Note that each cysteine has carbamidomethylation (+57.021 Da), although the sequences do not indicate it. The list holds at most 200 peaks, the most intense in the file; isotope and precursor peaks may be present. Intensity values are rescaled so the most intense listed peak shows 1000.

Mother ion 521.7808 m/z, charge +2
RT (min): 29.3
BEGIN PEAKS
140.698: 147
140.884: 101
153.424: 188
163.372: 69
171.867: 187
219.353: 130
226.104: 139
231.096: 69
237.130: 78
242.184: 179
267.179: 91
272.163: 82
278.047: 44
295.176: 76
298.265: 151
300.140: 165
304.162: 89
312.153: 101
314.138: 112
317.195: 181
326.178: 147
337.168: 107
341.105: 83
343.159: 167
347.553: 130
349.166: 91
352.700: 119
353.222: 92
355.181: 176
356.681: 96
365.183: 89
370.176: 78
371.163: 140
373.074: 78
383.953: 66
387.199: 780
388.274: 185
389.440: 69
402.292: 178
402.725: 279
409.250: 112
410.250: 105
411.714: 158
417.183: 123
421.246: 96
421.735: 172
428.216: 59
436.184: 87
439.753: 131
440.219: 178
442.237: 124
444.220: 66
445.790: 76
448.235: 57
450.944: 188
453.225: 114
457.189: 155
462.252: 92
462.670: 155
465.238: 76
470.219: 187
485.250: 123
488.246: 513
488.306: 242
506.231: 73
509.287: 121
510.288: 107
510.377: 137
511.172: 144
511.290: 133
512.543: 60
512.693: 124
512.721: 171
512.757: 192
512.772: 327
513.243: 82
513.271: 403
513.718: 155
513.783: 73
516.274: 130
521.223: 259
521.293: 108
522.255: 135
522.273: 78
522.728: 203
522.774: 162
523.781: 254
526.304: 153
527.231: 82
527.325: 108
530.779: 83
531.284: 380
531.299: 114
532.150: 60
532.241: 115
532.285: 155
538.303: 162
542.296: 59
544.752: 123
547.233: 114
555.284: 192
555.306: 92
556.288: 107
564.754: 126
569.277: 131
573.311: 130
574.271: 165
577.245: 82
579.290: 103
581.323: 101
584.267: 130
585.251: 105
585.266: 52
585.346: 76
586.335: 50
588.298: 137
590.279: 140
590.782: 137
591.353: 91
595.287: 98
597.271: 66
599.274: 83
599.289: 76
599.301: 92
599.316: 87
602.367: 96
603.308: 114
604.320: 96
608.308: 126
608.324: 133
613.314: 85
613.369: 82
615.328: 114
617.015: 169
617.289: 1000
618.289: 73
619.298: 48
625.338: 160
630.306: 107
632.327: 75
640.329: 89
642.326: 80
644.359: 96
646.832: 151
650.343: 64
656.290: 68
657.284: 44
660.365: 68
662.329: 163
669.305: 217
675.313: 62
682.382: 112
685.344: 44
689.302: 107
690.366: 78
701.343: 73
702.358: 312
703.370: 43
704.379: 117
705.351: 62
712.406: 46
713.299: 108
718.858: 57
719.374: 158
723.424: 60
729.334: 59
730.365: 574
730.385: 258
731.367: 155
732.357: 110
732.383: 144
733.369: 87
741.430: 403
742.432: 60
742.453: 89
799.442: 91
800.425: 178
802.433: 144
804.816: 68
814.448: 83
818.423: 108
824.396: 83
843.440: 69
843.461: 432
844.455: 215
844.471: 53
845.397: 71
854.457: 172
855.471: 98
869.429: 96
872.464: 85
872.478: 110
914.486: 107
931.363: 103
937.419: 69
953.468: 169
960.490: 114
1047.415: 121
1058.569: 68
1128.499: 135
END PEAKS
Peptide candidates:
#1 QAILETPDR: 99%
Chemical formula: C44H75N13O16; Calculated mass: 1041.5455 Da; Explained intensity: 19%; Bonds covered: 6 of 8; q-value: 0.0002; Protein match: Forkhead box protein P4 (FOXP4, Q8IVH2); Observed mass: 1041.547 Da; Residues the ladder does not order: P7-R9
Peak identities: 295.176 is b3-H2O | 300.140 is y5-H2O 2+ | 356.681 is y6-H2O 2+ | 370.176 is y3-NH3 | 387.199 is y3 | 409.250 is b4-NH3 | 488.246 is y4 | 512.772 is parent-H2O 2+ | 513.271 is parent-NH3 2+ | 555.306 is b5 | 599.274 is y5-H2O | 617.289 is y5 | 618.289 is y5 isotope | 619.298 is y5 2nd isotope | 730.365 is y6 | 731.367 is y6 isotope | 843.461 is y7 | 844.471 is y7 isotope | 914.486 is y8

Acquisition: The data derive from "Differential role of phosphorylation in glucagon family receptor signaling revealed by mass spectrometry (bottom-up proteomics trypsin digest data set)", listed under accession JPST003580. The sample is from Homo sapiens. The peptides come from proteins digested with trypsin.